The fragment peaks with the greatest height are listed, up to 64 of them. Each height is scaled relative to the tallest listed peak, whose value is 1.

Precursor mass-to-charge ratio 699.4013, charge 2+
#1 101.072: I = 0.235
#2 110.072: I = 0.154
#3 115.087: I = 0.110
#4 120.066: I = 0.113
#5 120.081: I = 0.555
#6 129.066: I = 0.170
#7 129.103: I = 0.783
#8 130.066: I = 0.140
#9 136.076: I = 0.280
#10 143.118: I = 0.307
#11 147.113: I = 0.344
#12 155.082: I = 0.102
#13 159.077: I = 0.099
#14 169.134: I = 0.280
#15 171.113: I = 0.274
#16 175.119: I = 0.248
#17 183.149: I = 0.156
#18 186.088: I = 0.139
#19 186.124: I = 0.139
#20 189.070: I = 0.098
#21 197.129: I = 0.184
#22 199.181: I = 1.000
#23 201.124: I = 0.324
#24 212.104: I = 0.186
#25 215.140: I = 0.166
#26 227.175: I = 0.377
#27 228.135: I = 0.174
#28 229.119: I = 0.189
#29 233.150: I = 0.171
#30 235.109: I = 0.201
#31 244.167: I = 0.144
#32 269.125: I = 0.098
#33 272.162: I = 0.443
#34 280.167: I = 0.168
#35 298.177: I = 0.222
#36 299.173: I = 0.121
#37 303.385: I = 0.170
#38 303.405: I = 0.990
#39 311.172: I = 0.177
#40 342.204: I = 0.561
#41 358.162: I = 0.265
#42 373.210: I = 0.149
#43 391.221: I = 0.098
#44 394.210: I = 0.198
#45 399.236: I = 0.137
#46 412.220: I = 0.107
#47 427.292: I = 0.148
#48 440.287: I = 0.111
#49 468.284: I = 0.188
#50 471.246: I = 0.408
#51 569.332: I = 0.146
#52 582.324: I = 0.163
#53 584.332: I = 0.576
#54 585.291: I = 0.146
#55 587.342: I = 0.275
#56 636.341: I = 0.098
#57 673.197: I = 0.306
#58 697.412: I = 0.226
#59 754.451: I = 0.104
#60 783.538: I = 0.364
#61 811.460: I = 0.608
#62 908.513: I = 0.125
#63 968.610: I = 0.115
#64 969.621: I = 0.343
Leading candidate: IIDLEINPVTGLT, secure, 98%
Chemical formula: C63H108N14O21
Error: +4.8 ppm
Intensity explained: 41%
Cleavages seen: 9 of 12
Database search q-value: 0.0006
Protein match: Cytochrome c oxidase subunit 4 (COX4, Q9VIQ8)
Taxon: Drosophila melanogaster
Annotation: 199.181 a2; 811.460 b7; 584.332 b5; 342.204 b3; 272.162 y3-H2O; 471.246 int IDLE; 227.175 b2; 587.342 y6; 358.162 int DLE; 697.412 b6; 298.177 int PVT; 468.284 int PVTGL; 311.172 int NPV; 233.150 y2; 280.167 int PVT-H2O; 215.140 y2-H2O; 373.210 y4-H2O; 569.332 y6-H2O; 908.513 b8; 120.066 y1; 412.220 int NPVT; 391.221 y4

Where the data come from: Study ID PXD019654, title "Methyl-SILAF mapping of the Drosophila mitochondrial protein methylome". The sample material stems from Drosophila melanogaster. Protein digestion was performed with trypsin. The peptide ions were fragmented by HCD.